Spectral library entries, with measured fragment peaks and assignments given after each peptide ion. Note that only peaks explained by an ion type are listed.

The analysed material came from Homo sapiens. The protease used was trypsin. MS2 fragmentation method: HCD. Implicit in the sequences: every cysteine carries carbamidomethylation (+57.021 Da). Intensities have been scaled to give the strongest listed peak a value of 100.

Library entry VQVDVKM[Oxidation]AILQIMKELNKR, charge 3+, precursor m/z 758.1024
'175.119','26' y1 / '200.140','8' a2 / '211.108','26' b2-NH3 / '228.135','100' b2 / '242.150','6' int LQ / '327.203','13' b3 / '394.243','6' y6++ / '417.259','6' y3 / '442.228','18' b4 / '459.764','9' y7++
'460.263','10' int KM[Oxidation]AI / '516.307','8' y8++ / '530.342','14' y4 / '541.300','11' b5 / '580.334','6' y9++ / '621.353','6' b11++ / '636.879','8' y10++ / '659.385','31' y5 / '682.396','11' y17+++ / '682.727','24' y17+++ 13C
'725.082','11' y18+++ / '725.415','18' y18+++ 13C / '728.939','7' y12++ / '736.769','50' precursor-CH4SO+++ / '752.432','8' precursor-NH3+++ / '770.456','14' y6-NH3 / '787.481','31' y6 / '802.455','10' y13++ / '802.956','12' y13++ 13C / '834.507','19' y14-CH4SO++
'866.508','17' y14++ / '884.040','13' y15-CH4SO++ / '887.471','6' b8 / '916.040','12' y15++ / '916.540','17' y15++ 13C / '918.521','46' y7 / '941.554','19' y16-CH4SO++ / '973.553','26' y16++ / '991.087','34' y17-CH4SO++ / '1000.547','7' b9
'1014.577','8' y8-NH3 / '1023.087','35' y17++ / '1023.589','51' y17++ 13C / '1031.606','25' y8 / '1113.640','6' b10 / '1159.666','18' y9 / '1272.749','17' y10 / '1456.873','5' y12
Match probability: 0.99

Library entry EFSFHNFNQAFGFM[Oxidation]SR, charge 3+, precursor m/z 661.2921
'101.071','23' immonium Q / '102.055','8' a1 / '110.071','9' immonium H / '120.081','100' immonium F / '175.119','6' y1 / '243.110','4' int NQ / '249.124','37' a2 / '259.108','9' b2-H2O / '262.151','7' y2 / '277.119','10' b2
'372.166','4' y6-NH3++ / '409.189','8' y3 / '446.195','4' b7-H2O++ / '471.218','9' y8-H2O++ / '486.210','6' int SFHN / '492.256','6' y4-CH4SO / '503.217','14' b8-H2O++ / '512.221','6' b8++ / '546.246','4' int FHNF / '549.278','39' y5-CH4SO
'556.259','11' y4 / '567.249','8' b9-H2O++ / '576.250','7' b9++ / '613.276','59' y5 / '630.273','10' b5-H2O / '648.285','4' b5 / '696.346','48' y6-CH4SO / '744.311','18' b6-H2O / '760.344','71' y6 / '767.382','26' y7-CH4SO
'814.360','6' y7-NH3 / '831.383','24' y7 / '891.380','17' b7-H2O / '895.441','6' y8-CH4SO / '1005.440','10' b8-H2O / '1023.441','22' b8 / '1151.510','7' b9
Match probability: 0.99

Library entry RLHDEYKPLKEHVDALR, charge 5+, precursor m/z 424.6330
'110.071','35' immonium H / '136.075','21' immonium Y / '175.118','30' y1 / '183.149','19' int PL-CO / '195.124','15' b3-H2O++ / '204.129','22' b3++ / '211.143','9' int PL / '217.081','7' int DE-CO / '242.198','15' a2 / '245.076','9' int DE
'249.097','8' int EH-H2O / '251.149','8' int LH / '253.093','7' int HD / '261.642','32' b4++ / '267.108','6' int EH / '270.192','27' b2 / '288.202','9' y2 / '292.165','12' int YK / '326.163','22' b5++ / '355.699','15' y6++
'359.239','65' y3 / '393.226','11' y10+++ / '395.202','8' int KEH / '407.250','15' b3 / '421.231','6' precursor-NH3^5 / '474.266','100' y4 / '484.267','16' y8++ / '516.275','13' b12+++ / '516.609','17' b12+++ 13C / '522.276','29' b4
'540.810','9' y9++ / '571.636','8' y14+++ / '573.334','26' y5 / '589.335','26' y10++ / '605.339','26' int PLKEH / '651.318','34' b5 / '710.391','18' y6 / '786.382','8' a6 / '814.381','19' b6 / '839.433','10' y7
Match probability: 0.99